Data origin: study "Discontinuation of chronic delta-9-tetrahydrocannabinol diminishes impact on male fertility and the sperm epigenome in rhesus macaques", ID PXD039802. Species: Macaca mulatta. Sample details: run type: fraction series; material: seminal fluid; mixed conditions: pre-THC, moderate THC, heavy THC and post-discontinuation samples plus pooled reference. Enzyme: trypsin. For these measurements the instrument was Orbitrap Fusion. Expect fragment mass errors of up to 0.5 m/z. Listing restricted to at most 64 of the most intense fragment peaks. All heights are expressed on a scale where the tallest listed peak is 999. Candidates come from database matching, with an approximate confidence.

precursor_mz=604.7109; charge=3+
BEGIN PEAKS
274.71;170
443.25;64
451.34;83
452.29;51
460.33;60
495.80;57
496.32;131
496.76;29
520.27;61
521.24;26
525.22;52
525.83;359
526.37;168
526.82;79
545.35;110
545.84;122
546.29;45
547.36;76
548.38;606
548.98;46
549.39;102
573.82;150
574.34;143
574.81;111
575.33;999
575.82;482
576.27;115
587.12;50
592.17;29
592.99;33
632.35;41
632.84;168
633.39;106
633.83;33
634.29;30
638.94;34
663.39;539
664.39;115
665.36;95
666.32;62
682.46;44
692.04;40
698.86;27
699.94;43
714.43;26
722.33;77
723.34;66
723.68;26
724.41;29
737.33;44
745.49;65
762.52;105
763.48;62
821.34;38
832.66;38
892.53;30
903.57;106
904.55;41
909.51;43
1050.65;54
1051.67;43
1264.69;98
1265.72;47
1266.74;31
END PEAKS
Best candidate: (tmtpro)-ITLLSAFVDPK(tmtpro)
Conf.: 0.99
Also possible: none close
Elemental formula: C73[13C]14H144N14[15N]4O22
Monoisotopic mass: 1811.1054 Da
Precursor mass error: +3.0 ppm
Intensity explained: 53%
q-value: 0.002
Precursor neutral mass: 1811.111 Da
Annotated peaks: y2²⁺ at 274.71, y1 at 451.34, b7²⁺ at 525.83, y2 at 548.38, b8²⁺ at 575.33, b3 at 632.35, b9²⁺ at 632.84, y3 at 663.39, y3 13C at 664.39, y4 at 762.52, y4 13C at 763.48, b5 at 832.66, y5-NH3 at 892.53, b6 at 903.57, b6 13C at 904.55, y5 at 909.51, b7 at 1050.65, b7 13C at 1051.67, b9 at 1264.69, b9 13C at 1265.72